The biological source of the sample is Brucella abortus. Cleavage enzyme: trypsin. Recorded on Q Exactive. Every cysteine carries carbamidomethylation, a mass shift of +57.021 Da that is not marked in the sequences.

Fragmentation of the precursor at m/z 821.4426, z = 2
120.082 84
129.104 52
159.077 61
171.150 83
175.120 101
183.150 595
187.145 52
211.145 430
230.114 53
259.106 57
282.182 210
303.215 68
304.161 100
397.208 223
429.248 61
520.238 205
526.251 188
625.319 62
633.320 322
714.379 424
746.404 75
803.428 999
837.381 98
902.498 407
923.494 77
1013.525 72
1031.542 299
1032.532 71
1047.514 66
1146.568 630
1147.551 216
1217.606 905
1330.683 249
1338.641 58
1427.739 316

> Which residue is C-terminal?
The residue is arginine (R).

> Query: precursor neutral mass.
A neutral mass of 1640.871 Da follows from (m/z − 1.00728) × 2.

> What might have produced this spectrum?
#1 LTPLADEVGILSEER (prob. 0.99)

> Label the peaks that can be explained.
803.43 y7, 1217.61 y11, 1146.57 y10, 183.15 internal PL-CO, 211.15 internal PL, 714.38 y13++, 902.50 y8, 633.32 y5, 1427.74 y13, 1031.54 y9, 1330.68 y12, 397.21 internal PLAD, 282.18 internal PLA, 520.24 y4, 526.25 internal PLADE, 175.12 y1, 304.16 y2, 746.40 y6, 1013.53 y9-H2O, 625.32 internal PLADEV, 187.15 a2

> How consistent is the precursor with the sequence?
The m/z should be 821.4383 in theory, so the error is +5.2 ppm.